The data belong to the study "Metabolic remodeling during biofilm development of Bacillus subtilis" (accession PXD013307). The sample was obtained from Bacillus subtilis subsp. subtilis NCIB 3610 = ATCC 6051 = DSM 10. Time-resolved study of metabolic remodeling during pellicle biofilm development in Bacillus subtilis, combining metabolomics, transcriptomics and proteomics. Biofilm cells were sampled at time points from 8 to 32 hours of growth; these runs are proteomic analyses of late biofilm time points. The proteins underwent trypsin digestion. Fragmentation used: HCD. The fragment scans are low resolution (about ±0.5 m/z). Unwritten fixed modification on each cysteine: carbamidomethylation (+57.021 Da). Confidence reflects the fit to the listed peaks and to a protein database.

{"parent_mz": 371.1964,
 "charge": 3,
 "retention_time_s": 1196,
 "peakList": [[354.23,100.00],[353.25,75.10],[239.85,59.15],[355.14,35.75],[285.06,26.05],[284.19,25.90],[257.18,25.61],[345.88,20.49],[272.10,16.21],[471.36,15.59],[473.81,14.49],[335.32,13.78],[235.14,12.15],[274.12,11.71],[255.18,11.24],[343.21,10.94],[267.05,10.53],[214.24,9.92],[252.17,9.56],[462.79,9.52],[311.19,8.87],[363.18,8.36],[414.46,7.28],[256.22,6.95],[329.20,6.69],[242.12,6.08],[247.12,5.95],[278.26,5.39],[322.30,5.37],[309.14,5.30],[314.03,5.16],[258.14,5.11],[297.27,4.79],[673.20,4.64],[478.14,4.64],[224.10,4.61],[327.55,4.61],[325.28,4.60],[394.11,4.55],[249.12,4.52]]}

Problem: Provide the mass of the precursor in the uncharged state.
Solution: 1110.567 Da, from (m/z − 1.00728) × 3.

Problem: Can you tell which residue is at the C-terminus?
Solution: It is arginine (R).

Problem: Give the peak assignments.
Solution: 239.85: y3²⁺; 285.06: b3; 257.18: a3; 345.88: y5²⁺; 471.36: y7²⁺; 267.05: b3-H2O; 414.46: y6²⁺; 297.27: y4²⁺; 478.14: y3

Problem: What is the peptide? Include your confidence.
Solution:
#1 GLNHPDFRR (prob. 95%)

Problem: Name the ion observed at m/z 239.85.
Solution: m/z 239.85: y3²⁺, the last 3 residues (FRR), charge 2+.

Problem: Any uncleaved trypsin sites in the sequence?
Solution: The enzyme failed to cut after R8, giving a count of 1.

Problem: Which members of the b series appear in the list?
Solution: b3.